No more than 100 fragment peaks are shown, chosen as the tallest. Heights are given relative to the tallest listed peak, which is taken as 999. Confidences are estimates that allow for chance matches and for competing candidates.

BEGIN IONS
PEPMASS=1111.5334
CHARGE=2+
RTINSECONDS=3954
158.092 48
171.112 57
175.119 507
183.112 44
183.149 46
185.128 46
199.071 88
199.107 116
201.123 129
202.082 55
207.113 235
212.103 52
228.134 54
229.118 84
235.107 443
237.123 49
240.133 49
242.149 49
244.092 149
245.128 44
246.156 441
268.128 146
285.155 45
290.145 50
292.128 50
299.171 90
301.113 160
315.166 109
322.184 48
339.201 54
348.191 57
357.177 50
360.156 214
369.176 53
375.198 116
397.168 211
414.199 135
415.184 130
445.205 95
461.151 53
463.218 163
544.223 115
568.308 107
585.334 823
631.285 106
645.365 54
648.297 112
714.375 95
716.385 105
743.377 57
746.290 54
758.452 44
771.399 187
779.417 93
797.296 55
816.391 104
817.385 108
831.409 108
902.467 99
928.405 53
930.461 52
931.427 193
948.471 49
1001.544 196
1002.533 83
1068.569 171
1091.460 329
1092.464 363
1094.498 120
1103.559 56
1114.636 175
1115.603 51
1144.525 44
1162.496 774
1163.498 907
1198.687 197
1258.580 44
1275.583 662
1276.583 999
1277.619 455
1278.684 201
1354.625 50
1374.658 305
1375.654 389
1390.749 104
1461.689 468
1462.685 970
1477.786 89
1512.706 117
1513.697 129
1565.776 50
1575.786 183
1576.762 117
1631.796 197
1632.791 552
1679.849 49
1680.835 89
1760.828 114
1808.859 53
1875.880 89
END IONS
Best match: YALDQGLSVIAC[+57.0215]C[+57.0215]GEPLEAR - confident
Mods: carbamidomethylation on C12 and carbamidomethylation on C13
Theoretical neutral mass: 2221.0507 Da
Precursor mass error: +0.7 ppm
Bond coverage: 17 of 19
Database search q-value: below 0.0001
From protein: Triosephosphate isomerase/glyceraldehyde-3-phosphate dehydrogenase (TPI-GapC3, Q9LE93)
Residues: 139-158
Taxon: Phaeodactylum tricornutum
Ion assignments: [(175.119, "y1"), (246.156, "y2"), (375.198, "y3"), (585.334, "y5"), (714.375, "y6"), (771.399, "y7"), (931.427, "y8"), (1091.460, "y9"), (1162.496, "y10"), (1275.583, "y11"), (1374.658, "y12"), (1461.689, "y13"), (1631.796, "y15"), (816.391, "y15++"), (235.107, "b2"), (348.191, "b3"), (463.218, "b4"), (648.297, "b6"), (158.092, "y1-NH3"), (568.308, "y5-NH3"), (445.205, "b4-H2O"), (743.377, "b7-H2O"), (930.461, "b9-NH3"), (207.113, "a2"), (299.171, "QGL internal"), (301.113, "DQG internal"), (357.177, "LDQ internal"), (414.199, "LDQG internal"), (1092.464, "y9 isotope"), (1163.498, "y10 isotope"), (1276.583, "y11 isotope"), (1375.654, "y12 isotope")]

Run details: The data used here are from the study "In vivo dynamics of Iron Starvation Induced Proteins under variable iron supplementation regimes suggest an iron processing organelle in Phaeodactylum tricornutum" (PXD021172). The origin of the sample is Phaeodactylum tricornutum. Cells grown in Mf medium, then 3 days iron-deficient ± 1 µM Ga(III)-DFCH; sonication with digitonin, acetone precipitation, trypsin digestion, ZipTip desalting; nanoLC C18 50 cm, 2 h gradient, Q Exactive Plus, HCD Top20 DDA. Experimental condition: material: cells. Peptides were produced with trypsin as the protease. Measured on Q Exactive Plus.